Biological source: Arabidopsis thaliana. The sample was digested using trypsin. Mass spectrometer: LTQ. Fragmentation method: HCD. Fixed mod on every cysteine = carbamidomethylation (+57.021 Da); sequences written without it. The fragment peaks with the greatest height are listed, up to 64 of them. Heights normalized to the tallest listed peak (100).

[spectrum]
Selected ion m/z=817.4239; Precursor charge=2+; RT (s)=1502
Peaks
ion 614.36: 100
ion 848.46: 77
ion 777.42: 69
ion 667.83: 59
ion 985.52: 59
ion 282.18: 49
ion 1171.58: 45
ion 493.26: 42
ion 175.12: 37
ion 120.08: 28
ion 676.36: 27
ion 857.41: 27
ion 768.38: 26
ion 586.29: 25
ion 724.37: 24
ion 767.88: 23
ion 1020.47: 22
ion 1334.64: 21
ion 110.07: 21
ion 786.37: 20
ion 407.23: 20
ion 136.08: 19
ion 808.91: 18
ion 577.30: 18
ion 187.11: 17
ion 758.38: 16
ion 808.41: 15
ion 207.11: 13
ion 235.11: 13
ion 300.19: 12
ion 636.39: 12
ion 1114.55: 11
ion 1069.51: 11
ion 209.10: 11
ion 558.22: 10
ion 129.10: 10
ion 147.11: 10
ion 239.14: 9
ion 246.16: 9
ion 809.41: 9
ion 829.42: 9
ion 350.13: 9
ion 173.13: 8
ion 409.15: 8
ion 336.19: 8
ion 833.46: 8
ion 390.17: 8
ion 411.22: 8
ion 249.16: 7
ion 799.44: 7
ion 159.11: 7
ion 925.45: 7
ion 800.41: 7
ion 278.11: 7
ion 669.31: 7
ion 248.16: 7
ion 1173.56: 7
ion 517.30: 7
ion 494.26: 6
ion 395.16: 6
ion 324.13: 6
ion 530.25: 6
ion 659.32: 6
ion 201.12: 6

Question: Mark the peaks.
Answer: 614.36 (y6) | 848.46 (y8) | 777.42 (y7) | 667.83 (y12++) | 985.52 (y9) | 282.18 (b3-H2O) | 1171.58 (y11) | 493.26 (y9++) | 175.12 (y1) | 857.41 (b8) | 768.38 (y14++ isotope) | 586.29 (y11++) | 724.37 (y13++) | 767.88 (y14++) | 1020.47 (b9) | 1334.64 (y12) | 110.07 (imm(H)) | 786.37 (b7) | 136.08 (imm(Y)) | 808.91 (prec-H2O++ isotope) | 187.11 (b2) | 758.38 (a7) | 808.41 (prec-H2O++) | 207.11 (int(AY-CO)) | 235.11 (int(AY)) | 300.19 (b3) | 1114.55 (y10) | 209.10 (int(HA)) | 246.16 (y2) | 829.42 (a8) | 350.13 (int(YGE)) | 173.13 (int(SI-CO)) | 159.11 (a2) | 659.32 (y12-NH3++) | 201.12 (int(SI))

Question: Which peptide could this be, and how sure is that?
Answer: VSIYGEHAYPATVAR
Estimated confidence: very high

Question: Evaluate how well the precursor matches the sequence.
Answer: Referenced to the computed m/z of 817.4203, the error is +4.4 ppm.

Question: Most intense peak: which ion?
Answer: The peak at m/z 614.36 belongs to y6, i.e. the last 6 residues (PATVAR), charge 1+.

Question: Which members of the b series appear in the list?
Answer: b2, b3, b7, b8 and b9.